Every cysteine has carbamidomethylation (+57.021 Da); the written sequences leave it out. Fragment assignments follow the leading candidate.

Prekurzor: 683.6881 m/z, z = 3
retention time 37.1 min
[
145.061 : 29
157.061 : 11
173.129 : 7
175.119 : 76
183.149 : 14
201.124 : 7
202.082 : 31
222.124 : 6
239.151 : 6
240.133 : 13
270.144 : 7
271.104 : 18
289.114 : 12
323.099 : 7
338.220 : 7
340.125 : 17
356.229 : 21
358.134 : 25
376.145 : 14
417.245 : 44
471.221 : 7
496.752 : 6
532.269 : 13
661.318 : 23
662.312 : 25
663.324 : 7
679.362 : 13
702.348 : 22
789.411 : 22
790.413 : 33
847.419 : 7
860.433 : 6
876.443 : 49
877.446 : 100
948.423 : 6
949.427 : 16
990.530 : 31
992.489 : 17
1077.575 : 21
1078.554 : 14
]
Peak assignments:
175.119	y1
679.362	y5
992.489	y8
496.752	y8++
847.419	y15++
356.229	b3
239.151	b2-H2O
240.133	b2-NH3
338.220	b3-H2O
Interpretation: KQVPVLGGYDPTDYGQRR
P(correct): 60%

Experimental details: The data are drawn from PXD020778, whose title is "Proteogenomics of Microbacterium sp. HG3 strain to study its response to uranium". In terms of species, the sample is from Microbacterium sp. The enzyme used for digestion was trypsin. MS instrument: Q Exactive HF.